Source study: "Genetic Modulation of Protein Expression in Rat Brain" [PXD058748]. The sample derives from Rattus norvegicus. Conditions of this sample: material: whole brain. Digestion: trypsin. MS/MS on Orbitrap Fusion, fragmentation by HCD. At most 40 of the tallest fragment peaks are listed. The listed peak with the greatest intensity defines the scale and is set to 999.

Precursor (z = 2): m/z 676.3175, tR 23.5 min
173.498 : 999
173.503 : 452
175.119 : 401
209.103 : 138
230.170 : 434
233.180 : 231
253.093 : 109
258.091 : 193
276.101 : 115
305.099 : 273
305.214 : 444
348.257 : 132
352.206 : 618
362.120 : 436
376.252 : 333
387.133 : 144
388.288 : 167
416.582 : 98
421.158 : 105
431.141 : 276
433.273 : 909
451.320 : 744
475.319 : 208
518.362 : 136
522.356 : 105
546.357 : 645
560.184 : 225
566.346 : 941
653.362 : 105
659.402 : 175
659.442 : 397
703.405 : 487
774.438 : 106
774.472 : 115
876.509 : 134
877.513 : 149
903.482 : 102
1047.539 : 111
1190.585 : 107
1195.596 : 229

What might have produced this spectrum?
#1 (ac)-MMGSEAHDK(tmtpro)	99%

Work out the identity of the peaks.
566.346 -> y(2), 451.320 -> y(1), 703.405 -> y(3), 305.214 -> cleaved tag, 362.120 -> b(3), 431.141 -> b(4)-H2O, 305.099 -> b(2), 560.184 -> b(5)-H2O, 258.091 -> int(MGS-H2O), 276.101 -> int(MGS), 1047.539 -> y(7), 774.438 -> y(4), 903.482 -> y(5)

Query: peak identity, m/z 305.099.
For m/z 305.099, the assignment is b(2): the first 2 residues (MM), charge 1+.

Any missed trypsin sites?
None present.